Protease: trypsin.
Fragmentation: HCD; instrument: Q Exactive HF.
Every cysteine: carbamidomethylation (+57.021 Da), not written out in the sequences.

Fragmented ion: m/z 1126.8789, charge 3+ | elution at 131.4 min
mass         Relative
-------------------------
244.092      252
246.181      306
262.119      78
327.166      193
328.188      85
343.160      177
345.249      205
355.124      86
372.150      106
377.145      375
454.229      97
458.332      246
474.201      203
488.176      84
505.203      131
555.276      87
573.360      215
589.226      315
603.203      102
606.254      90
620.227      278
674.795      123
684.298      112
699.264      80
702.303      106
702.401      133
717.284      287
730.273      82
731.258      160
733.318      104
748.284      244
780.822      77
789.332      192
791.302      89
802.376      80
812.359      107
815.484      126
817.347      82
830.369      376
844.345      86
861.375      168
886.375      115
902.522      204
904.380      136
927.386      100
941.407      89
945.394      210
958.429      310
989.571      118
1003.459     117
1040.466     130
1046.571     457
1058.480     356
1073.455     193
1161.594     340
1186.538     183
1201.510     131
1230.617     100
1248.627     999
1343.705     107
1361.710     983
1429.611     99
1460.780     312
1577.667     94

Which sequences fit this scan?
DLPQTM(+15.99)DQIQDQFNDLVISDGSSLEDLVVK
Estimated confidence: 99%

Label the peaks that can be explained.
244.092 = internal-DQ, 246.181 = y2, 262.119 = internal-FN, 327.166 = internal-PQT, 328.188 = internal-DLV, 343.160 = internal-NDL, 345.249 = y3, 372.150 = internal-QDQ, 377.145 = internal-QTM(+15.99), 454.229 = b4, 458.332 = y4, 474.201 = internal-PQTM(+15.99), 505.203 = internal-DQFN, 555.276 = b5, 573.360 = y5, 589.226 = internal-PQTM(+15.99)D, 684.298 = b6-H2O, 702.401 = y6, 717.284 = internal-PQTM(+15.99)DQ, 815.484 = y7, 902.522 = y8, 927.386 = b8-H2O, 945.394 = b8, 1040.466 = b9-H2O, 1046.571 = y10, 1058.480 = b9, 1161.594 = y11, 1186.538 = b10, 1230.617 = y12-H2O, 1248.627 = y12, 1343.705 = y13-H2O, 1361.710 = y13, 1429.611 = b12, 1460.780 = y14

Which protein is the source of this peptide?
Polyadenylate-binding protein-interacting protein 2 (PAIP2, Q9BPZ3, Homo sapiens), residues 79 to 108.

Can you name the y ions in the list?
y2, y3, y4, y5, y6, y7, y8, y10, y11, y12, y13 and y14.